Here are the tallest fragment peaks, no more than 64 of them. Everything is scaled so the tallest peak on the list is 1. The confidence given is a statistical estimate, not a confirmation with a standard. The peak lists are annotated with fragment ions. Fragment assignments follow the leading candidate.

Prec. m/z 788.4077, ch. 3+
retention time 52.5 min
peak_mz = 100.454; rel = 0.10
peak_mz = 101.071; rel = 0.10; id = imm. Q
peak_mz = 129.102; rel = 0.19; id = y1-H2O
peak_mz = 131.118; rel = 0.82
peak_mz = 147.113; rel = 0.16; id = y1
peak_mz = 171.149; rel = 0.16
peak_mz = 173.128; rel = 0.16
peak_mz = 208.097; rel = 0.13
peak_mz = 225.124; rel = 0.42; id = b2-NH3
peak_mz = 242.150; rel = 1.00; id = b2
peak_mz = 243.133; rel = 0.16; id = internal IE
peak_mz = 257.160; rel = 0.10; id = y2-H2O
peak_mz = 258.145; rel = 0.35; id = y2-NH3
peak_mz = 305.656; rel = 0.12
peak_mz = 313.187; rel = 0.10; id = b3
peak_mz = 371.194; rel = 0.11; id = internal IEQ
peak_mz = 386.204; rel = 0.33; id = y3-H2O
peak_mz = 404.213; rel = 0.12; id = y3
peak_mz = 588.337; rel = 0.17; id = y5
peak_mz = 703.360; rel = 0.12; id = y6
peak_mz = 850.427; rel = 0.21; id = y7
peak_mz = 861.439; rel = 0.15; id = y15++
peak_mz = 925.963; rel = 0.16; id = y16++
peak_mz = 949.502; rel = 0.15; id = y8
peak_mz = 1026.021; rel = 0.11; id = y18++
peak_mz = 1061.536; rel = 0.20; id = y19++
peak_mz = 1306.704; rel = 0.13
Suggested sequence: LQASIEASQ(deam)ELDKVFDAIEQK [0.75]

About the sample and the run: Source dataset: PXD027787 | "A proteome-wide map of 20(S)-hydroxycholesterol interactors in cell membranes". Material from Mus musculus was analysed. Conditions of this sample: strain: NIH3T3; material: cell lysate; extract: biotinylated 20(S)-hydroxycholesterol probe pulldown. Proteins were proteolysed with trypsin. Fragmented using HCD.